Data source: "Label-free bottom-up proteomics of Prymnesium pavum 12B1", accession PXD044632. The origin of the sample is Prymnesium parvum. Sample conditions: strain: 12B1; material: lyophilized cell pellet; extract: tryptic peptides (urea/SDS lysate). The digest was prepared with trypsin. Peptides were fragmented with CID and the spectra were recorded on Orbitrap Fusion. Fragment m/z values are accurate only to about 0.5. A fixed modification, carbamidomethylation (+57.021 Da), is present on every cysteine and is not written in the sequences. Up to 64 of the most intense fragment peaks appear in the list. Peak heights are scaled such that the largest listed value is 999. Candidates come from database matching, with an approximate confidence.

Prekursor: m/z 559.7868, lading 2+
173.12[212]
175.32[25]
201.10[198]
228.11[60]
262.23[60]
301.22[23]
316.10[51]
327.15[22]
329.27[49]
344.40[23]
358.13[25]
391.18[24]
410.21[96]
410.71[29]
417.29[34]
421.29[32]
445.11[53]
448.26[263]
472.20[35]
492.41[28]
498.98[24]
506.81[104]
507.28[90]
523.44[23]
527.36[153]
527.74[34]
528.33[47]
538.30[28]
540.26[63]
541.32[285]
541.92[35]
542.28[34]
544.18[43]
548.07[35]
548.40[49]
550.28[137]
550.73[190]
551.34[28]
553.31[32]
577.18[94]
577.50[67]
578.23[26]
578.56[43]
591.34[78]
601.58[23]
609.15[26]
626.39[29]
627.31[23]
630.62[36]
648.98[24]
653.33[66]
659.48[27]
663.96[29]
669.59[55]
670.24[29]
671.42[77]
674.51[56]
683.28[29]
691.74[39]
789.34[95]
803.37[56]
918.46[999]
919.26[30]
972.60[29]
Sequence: TVDELIWDK
ID confidence: very high
Not ruled out: none found
Explained intensity: 49%
Protein's organism: Prymnesium parvum
Precursor neutral mass: 1117.559 Da
Ion assignments: y2 (262.23), y3 (448.26), y5 (674.51), y6 (803.37), y7 (918.46), b2 (201.10), b3 (316.10), b4 (445.11), b6 (671.42), b8 (972.60), b5-H2O (540.26), b6-H2O (653.33), a2 (173.12), parent-H2O++ (550.73), y7 13C (919.26)